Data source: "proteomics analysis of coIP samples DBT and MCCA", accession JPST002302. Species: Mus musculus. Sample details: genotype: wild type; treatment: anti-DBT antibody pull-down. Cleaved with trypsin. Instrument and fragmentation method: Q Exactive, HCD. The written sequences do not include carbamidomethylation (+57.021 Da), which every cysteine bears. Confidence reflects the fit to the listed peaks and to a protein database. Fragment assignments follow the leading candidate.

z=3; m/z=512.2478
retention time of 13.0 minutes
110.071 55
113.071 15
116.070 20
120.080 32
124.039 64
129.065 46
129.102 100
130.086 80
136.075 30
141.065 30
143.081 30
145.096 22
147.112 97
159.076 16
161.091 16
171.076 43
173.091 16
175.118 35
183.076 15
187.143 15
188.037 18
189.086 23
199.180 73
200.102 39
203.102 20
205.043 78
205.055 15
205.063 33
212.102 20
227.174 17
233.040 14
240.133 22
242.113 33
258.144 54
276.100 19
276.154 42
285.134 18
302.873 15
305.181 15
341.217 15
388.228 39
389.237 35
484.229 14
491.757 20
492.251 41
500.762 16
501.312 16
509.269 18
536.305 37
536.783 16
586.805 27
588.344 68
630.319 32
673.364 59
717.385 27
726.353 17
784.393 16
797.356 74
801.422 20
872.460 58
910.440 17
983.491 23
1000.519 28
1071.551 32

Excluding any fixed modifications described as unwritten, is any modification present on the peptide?
Yes, it carries oxidation on M3.

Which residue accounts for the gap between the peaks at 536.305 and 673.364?
A residue mass of 137.059, that of histidine (H), matches the observed gap of 137.059.

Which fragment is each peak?
y1 147.112, y2 276.154, y3 389.237, y4 536.305, y5 673.364, y6 801.422, y7 872.460, y8 1000.519, y8^2 500.762, y9 1071.551, y10^2 586.805, y11^2 630.319, b2 129.065, b3 276.100, y1-H2O 129.102, y1-NH3 130.086, y2-H2O 258.144, y6-NH3 784.393, y8-NH3 983.491, y8-H2O^2 491.757, y8-NH3^2 492.251, b3-CH4SO 212.102, internal TA-CO 145.096, internal ST-CO 161.091, internal ST-H2O 171.076, internal TA 173.091, internal ST 189.086, internal AQ 200.102, internal GM(ox) 205.063, internal HF 285.134, internal AQHF 484.229, imm H 110.071, imm F 120.080

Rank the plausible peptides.
AGM(ox)STAQAQHFLEK
Est. probability: 99%
Probable co-eluting peptide: IICQGFTGK (2+), giving b2 227.174, y3 305.181, y5 509.269, y7 797.356, y8 910.440